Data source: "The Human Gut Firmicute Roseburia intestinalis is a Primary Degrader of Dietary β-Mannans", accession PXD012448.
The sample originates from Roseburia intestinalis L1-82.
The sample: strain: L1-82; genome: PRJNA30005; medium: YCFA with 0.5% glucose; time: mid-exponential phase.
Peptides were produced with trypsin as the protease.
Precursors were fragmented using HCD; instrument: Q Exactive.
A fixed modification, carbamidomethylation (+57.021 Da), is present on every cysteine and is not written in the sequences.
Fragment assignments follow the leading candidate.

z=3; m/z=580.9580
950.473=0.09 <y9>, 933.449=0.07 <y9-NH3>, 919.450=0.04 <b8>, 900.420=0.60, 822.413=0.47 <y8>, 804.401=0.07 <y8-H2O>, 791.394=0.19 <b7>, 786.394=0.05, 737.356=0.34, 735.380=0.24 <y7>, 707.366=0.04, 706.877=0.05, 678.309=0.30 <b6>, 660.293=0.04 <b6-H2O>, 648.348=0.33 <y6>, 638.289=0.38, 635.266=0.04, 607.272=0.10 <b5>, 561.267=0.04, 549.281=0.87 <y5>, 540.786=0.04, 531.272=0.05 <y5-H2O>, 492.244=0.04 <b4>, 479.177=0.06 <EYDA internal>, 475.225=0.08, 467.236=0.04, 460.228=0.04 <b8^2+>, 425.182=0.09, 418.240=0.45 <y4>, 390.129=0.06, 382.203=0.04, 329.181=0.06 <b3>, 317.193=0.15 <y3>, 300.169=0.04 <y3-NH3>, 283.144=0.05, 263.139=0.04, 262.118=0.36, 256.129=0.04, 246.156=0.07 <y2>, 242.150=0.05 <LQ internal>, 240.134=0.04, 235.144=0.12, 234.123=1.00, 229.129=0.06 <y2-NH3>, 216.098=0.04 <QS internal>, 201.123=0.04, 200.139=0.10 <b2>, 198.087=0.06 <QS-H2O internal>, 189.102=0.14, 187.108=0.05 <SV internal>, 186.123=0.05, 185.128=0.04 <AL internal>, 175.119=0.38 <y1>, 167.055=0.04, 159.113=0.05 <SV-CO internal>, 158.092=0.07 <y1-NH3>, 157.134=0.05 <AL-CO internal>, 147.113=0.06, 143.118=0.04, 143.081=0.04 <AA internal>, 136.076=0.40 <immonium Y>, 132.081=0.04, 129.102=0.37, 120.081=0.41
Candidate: AKEYDALQSSVMTAAR
Confidence: 99%
Mods: none
Chemical formula: C73H121N21O26S
Error: +0.5 ppm
Intensity explained: 52%
Backbone bonds with an ion: 14 of 15
Precursor neutral mass: 1739.852 Da